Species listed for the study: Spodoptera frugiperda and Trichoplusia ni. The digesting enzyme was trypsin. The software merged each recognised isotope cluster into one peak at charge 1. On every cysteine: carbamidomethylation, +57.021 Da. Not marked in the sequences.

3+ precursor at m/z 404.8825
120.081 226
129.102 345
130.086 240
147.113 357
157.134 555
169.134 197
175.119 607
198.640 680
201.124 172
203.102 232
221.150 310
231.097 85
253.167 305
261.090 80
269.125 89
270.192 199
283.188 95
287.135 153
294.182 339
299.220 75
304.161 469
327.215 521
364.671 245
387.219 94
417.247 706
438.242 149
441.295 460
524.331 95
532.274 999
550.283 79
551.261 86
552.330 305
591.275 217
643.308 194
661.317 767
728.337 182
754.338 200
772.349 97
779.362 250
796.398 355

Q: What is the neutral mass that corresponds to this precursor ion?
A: It comes to 1211.626 Da, via (m/z − 1.00728) × 3.

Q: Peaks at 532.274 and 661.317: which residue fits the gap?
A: The gap amounts to 129.043; the matching residue is glutamate (E) at residue mass 129.043.

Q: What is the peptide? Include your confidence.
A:
1. LRGPQEDIER (near certain)

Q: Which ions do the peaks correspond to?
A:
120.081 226 n/a
129.102 345 n/a
130.086 240 n/a
147.113 357 n/a
157.134 555 n/a
169.134 197 n/a
175.119 607 y1
198.640 680 n/a
201.124 172 n/a
203.102 232 n/a
221.150 310 n/a
231.097 85 n/a
253.167 305 b2-NH3
261.090 80 n/a
269.125 89 n/a
270.192 199 b2
283.188 95 n/a
287.135 153 y2-NH3
294.182 339 n/a
299.220 75 a3
304.161 469 y2
327.215 521 b3
364.671 245 n/a
387.219 94 n/a
417.247 706 y3
438.242 149 n/a
441.295 460 n/a
524.331 95 a5
532.274 999 y4
550.283 79 y9(2+)
551.261 86 n/a
552.330 305 b5
591.275 217 n/a
643.308 194 y5-H2O
661.317 767 y5
728.337 182 n/a
754.338 200 n/a
772.349 97 y6-NH3
779.362 250 b7-NH3
796.398 355 b7

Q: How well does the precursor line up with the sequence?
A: Error in ppm: -0.1 (calculated m/z 404.8826).

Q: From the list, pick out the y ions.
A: y1, y2, y3, y4, y5 and y9.

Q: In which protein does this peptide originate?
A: Vigilin-like (LOC113506981, A0A7E5WZK8, Trichoplusia ni), residues 550 to 559 (not unique: other genes encoding it, 1).